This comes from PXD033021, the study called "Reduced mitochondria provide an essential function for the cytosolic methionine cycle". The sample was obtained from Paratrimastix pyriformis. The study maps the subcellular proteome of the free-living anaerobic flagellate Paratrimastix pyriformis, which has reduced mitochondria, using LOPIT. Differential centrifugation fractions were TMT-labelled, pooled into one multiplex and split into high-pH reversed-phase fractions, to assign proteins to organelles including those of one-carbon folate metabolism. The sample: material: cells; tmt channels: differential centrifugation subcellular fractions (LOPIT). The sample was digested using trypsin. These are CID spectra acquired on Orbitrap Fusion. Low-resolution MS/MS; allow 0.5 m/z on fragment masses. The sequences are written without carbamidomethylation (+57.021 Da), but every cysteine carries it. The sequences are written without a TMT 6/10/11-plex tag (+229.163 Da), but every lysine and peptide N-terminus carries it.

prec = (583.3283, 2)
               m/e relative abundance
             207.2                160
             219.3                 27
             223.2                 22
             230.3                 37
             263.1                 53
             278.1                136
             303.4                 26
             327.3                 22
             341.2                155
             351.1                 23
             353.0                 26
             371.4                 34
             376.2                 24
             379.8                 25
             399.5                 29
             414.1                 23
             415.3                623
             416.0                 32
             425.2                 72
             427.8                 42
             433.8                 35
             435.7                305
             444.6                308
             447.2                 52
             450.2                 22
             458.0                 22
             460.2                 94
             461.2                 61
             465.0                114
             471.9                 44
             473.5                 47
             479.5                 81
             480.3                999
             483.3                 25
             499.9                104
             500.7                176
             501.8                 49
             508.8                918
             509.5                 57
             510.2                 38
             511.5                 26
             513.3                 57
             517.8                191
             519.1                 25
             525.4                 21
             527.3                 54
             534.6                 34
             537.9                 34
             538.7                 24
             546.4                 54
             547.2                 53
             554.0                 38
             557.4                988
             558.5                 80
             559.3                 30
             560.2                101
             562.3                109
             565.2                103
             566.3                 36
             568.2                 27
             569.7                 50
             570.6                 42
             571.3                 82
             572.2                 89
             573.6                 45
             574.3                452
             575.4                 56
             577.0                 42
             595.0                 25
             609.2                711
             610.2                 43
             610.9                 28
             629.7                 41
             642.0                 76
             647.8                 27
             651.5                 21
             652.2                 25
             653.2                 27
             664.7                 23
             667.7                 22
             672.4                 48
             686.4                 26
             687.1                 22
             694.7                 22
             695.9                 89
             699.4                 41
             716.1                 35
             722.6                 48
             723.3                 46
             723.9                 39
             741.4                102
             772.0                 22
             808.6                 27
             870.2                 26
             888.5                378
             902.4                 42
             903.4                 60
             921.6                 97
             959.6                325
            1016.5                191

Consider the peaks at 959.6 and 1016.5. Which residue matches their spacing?
The observed gap, 56.9, agrees with the residue mass of glycine (G), 57.0.

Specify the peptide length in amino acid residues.
9 residues.

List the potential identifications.
TLLPSFAGM [secure]

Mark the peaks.
y2 (207.2) | y3 (278.1) | y4 (425.2) | b3 (557.4) | b3 isotope (558.5) | prec-H2O 2+ (574.3) | y6 (609.2) | y6 isotope (610.2) | b5 (741.4) | b6 (888.5) | b7 (959.6) | b8 (1016.5)